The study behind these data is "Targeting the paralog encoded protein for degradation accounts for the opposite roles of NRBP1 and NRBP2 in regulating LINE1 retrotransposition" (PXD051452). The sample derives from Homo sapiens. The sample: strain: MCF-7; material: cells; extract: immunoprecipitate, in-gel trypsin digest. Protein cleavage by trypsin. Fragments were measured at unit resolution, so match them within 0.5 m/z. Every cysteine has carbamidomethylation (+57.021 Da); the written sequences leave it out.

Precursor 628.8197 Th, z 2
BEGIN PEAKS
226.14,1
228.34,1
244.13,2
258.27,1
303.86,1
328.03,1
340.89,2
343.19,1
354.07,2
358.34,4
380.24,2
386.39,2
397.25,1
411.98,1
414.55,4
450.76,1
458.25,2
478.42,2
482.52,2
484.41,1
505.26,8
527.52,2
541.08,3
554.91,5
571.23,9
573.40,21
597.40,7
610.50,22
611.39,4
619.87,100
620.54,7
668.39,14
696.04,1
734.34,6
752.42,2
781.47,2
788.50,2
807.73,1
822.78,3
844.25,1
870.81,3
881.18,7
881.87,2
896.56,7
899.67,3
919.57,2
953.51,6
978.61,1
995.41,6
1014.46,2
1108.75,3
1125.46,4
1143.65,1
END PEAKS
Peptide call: LW(kyn)GDIYFNPK
How sure: 0.90
Formula: C61H85N13O16
Error: +0.9 ppm
Backbone bonds with an ion: 5 of 9
Species: Homo sapiens
Neutral mass: 1255.625 Da
Residues whose order the peaks leave open: L1-W2, D4-I5, N8-K10
Fragment annotation:
- y3, 358.34
- y4, 505.26
- y5, 668.39
- y7, 896.56
- y8, 953.51
- b7, 899.67
- y9-H2O, 1125.46
- b5-H2O, 571.23
- b6-H2O, 734.34
- b8-H2O, 995.41
- parent-H2O^2+, 619.87